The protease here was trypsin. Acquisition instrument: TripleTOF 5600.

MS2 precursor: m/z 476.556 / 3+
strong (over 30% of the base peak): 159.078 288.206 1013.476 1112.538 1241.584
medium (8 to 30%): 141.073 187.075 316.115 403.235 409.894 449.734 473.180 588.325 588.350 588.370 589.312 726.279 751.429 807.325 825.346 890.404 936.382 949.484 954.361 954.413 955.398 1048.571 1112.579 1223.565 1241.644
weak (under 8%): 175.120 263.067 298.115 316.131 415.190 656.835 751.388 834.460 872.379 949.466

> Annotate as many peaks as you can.
y(1) = 175.120, y(2) = 288.206, y(3) = 403.235, y(5) = 588.350, y(6) = 751.429, y(7)(2+) = 449.734, y(8) = 1013.476, y(9) = 1112.538, y(10) = 1241.584, y(11)(2+) = 656.835, b(2) = 187.075, b(3) = 316.115, b(4) = 415.190, y(7)-CH4SO = 834.460, y(8)-CH4SO = 949.484, y(10)-H2O = 1223.565, b(3)-H2O = 298.115, a(2) = 159.078, int(DM[+15.9949]) = 263.067

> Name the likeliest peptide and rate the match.
DAEVDM[+15.9949]YGKDIR (confident)

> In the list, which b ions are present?
b2, b3 and b4.

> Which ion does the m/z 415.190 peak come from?
The peak at m/z 415.190 is the ion b(4), which here means the first 4 residues (DAEV), charge 1+.